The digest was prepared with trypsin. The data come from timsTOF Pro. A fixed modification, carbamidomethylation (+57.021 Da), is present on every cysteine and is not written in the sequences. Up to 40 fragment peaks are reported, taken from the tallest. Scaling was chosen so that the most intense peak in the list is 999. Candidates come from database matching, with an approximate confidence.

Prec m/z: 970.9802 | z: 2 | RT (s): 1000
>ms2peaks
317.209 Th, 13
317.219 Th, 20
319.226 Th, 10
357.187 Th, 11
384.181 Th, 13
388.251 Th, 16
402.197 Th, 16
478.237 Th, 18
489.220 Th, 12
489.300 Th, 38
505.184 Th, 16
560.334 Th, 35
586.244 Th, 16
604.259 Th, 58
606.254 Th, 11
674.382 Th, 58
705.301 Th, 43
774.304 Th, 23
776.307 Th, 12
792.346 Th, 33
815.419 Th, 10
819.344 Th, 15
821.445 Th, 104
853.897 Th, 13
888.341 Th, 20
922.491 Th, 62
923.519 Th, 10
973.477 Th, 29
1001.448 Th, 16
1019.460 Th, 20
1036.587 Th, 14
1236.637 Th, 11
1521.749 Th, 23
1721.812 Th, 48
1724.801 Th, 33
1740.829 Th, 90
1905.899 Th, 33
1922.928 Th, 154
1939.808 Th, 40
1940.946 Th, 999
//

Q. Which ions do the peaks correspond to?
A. 317.22 = y3, 384.18 = b4-H2O, 388.25 = y4, 402.20 = b4, 489.22 = b5, 489.30 = y5, 560.33 = y6, 586.24 = b6-H2O, 604.26 = b6, 674.38 = y7, 705.30 = b7, 792.35 = b8, 821.45 = y8, 922.49 = y9, 1001.45 = b10-H2O, 1019.46 = b10, 1236.64 = y12, 1521.75 = y15-H2O, 1740.83 = y17, 1940.95 = p

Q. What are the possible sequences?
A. SISNSDTSNLTFNATAGIK
Match probability: 99%

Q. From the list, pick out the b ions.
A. b4, b5, b6, b7, b8 and b10.

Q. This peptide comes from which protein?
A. Uncharacterized protein (Amuc_1412, B2UKW2), residues 343 to 361.

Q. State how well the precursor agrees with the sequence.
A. The computed m/z is 970.9816; the error is therefore -1.5 ppm.